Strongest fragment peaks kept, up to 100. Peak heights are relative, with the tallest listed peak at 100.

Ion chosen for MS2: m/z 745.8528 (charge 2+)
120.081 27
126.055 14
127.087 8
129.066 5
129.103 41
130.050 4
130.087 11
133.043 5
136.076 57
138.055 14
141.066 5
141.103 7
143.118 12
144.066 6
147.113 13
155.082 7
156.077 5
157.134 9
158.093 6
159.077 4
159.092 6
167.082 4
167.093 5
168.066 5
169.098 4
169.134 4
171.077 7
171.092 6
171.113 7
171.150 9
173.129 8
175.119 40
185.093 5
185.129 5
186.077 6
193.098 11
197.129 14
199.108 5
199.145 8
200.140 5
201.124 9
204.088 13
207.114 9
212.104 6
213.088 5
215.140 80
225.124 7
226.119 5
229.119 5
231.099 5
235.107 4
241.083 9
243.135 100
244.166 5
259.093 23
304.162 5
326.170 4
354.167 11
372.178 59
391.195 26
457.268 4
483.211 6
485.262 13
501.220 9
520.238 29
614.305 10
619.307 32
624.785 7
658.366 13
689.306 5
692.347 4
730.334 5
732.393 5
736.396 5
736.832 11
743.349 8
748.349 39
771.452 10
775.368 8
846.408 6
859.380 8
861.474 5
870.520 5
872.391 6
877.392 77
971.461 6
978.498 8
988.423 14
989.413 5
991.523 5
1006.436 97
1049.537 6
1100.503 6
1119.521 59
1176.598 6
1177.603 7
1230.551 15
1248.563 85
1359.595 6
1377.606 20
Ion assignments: 175.119 = y1+; 304.162 = y2+; 391.195 = y3+; 520.238 = y4+; 619.307 = y5+; 748.349 = y6+; 877.392 = y7+; 1006.436 = y8+; 1119.521 = y9+; 1248.563 = y10+; 624.785 = y10++; 1377.606 = y11+; 689.306 = y11++; 243.135 = b2+; 372.178 = b3+; 485.262 = b4+; 614.305 = b5+; 743.349 = b6+; 872.391 = b7+; 971.461 = b8+; 1100.503 = b9+; 158.093 = y1-NH3+; 730.334 = y6-H2O+; 859.380 = y7-H2O+; 988.423 = y8-H2O+; 989.413 = y8-NH3+; 1230.551 = y10-H2O+; 1359.595 = y11-H2O+; 225.124 = b2-H2O+; 354.167 = b3-H2O+; 215.140 = a2+; 457.268 = a4+; 201.124 = EV-CO internal; 229.119 = EV internal; 231.099 = EE-CO internal; 241.083 = EE-H2O internal; 259.093 = EE internal; 501.220 = EELE internal
ID: IEELEEEVESER
Reliability: high
Modifications: none
Calculated monoisotopic mass: 1489.6784 Da
Precursor mass error: +8.5 ppm
Intensity explained: 64%
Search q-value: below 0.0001
Stretches of unproven order: none

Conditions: The sample analysed here came from Bombyx mori. Protease used: trypsin. Run on Q Exactive HF, fragmented with HCD.